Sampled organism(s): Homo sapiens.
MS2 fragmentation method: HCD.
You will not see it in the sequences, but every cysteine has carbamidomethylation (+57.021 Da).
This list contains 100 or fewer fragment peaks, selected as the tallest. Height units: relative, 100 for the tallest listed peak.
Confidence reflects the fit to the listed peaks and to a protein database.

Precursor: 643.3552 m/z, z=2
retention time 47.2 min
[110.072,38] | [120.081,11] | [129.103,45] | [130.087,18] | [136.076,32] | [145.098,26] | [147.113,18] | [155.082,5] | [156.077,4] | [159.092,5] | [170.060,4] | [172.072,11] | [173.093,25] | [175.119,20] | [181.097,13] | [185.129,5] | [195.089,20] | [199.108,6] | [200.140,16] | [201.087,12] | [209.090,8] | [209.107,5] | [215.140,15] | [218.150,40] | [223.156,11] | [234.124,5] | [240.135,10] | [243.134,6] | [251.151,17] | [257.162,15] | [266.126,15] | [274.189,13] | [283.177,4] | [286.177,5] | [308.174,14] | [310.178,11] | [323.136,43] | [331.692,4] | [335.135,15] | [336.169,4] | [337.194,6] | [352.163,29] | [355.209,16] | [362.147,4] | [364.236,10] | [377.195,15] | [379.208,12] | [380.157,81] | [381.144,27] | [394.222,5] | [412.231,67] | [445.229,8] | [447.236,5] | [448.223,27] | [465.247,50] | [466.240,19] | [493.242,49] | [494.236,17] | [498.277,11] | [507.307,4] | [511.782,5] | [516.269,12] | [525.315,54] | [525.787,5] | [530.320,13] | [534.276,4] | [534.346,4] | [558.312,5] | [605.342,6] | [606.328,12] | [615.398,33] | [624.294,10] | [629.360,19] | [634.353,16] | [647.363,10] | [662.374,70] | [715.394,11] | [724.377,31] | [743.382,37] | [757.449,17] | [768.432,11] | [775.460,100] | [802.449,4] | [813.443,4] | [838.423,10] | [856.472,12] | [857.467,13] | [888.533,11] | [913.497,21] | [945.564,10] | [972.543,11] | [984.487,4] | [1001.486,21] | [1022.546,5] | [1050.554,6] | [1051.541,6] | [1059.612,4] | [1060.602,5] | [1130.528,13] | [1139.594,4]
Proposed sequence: EPNGILHIGHAK - 99%
Modified residues: none; Elemental formula: C57H92N18O16; Calculated mass: 1284.6939 Da; Explained intensity: 56%; Cleavages seen: 9 of 11; From protein: Glutamine--tRNA ligase (QARS1, P47897); Order taken from the database: E1-P2, G4-I5
Identified fragments:
y7: 775.460
b4-H2O: 380.157
y6: 662.374
y4: 412.231
y5: 525.315
b5-H2O: 493.242
y1-H2O: 129.103
b3-H2O: 323.136
y2: 218.150
imm. H: 110.072
b7-H2O: 743.382
b4-NH3: 381.144
b9-H2O: 913.497
GH internal: 195.089
y1: 147.113
y1-NH3: 130.087
LH internal: 251.151
prec-H2O++: 634.353
y2-H2O: 200.140
y3: 355.209
GHA internal: 266.126
HIG internal: 308.174
b6-H2O: 606.328
IGHA internal: 379.208
b8-H2O: 856.472
LH-CO internal: 223.156
NG internal: 172.072
y9: 945.564
ILH internal: 364.236
HIGH internal: 445.229
b2-H2O: 209.090
a2: 199.108
b10-H2O: 1050.554
b10-NH3: 1051.541
y4-H2O: 394.222
y10: 1059.612
y6++: 331.692
b11: 1139.594